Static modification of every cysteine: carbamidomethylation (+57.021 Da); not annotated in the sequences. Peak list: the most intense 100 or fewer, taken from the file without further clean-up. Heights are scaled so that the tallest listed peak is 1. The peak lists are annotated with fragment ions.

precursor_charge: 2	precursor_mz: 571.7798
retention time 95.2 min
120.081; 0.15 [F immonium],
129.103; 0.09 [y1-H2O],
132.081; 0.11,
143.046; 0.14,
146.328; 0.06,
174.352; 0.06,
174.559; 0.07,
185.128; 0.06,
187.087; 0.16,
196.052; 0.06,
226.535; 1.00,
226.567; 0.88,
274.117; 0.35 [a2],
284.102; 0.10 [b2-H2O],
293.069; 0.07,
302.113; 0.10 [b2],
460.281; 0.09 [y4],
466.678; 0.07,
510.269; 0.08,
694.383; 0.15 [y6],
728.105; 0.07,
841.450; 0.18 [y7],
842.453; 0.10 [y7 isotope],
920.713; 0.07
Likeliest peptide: DWFSFALEK 90%
Elemental formula: C56H75N11O15
Monoisotopic mass: 1141.5444 Da
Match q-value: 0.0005
Observed mass: 1141.545 Da

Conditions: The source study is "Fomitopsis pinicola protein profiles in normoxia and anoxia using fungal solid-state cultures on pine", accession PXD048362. Sampled organism(s): Fomitopsis pinicola. The peptides come from proteins digested with trypsin. The measurements were made on Orbitrap Exploris 480.